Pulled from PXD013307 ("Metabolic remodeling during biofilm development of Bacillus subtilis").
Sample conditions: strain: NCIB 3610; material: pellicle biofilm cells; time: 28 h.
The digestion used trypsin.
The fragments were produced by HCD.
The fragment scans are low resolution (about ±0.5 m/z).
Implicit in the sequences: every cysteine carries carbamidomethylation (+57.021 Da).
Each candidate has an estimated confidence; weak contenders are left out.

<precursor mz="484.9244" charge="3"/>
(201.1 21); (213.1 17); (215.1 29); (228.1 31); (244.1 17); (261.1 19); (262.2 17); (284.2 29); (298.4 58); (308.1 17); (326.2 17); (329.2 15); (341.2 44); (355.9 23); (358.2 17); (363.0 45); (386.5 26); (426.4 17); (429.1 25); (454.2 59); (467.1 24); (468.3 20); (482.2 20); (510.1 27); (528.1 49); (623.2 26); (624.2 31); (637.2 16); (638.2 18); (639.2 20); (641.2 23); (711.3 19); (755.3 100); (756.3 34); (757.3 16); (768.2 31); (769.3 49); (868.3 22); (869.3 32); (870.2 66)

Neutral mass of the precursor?
Neutral mass = 3 × (m/z − 1.00728) = 1451.751 Da.

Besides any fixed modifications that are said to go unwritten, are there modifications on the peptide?
Nope.

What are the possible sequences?
EGGHFITSGIIGHK
Match confidence: near certain, 99%

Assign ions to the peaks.
454.2 (y4+), 528.1 (b5+), 341.2 (y3+), 284.2 (y2+), 510.1 (b5-H2O+), 623.2 (b6-H2O+), 641.2 (b6+), 868.3 (b9-H2O+), 711.3 (y7+), 358.2 (y10+++), 244.1 (b3+)